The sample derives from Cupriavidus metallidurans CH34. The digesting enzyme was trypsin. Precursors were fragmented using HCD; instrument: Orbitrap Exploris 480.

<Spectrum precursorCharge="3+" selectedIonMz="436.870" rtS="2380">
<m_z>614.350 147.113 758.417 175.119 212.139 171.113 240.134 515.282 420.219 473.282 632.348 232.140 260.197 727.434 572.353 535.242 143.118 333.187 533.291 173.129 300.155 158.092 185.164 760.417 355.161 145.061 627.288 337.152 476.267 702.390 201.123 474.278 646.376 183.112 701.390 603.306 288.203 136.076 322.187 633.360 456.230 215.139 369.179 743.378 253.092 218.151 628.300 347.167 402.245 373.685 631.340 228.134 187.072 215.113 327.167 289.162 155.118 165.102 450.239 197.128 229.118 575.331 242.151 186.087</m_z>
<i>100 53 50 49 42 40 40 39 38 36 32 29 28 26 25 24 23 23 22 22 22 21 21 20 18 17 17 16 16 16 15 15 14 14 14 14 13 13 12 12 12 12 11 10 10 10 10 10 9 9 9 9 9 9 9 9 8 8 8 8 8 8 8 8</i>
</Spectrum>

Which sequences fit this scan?
FLHDGGFDSTGR 0.99

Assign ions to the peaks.
158.092 [y(1)-NH3], 175.119 [y(1)], 215.113 [y(2)-NH3], 232.140 [y(2)], 333.187 [y(3)], 420.219 [y(4)], 535.242 [y(5)], 627.288 [b(6)]

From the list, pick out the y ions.
y1, y2, y3, y4 and y5.

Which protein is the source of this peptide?
Nitrite reductase (nirS, Q1LII2), residues 330 to 341.

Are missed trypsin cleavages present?
Count: 0.

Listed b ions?
b6.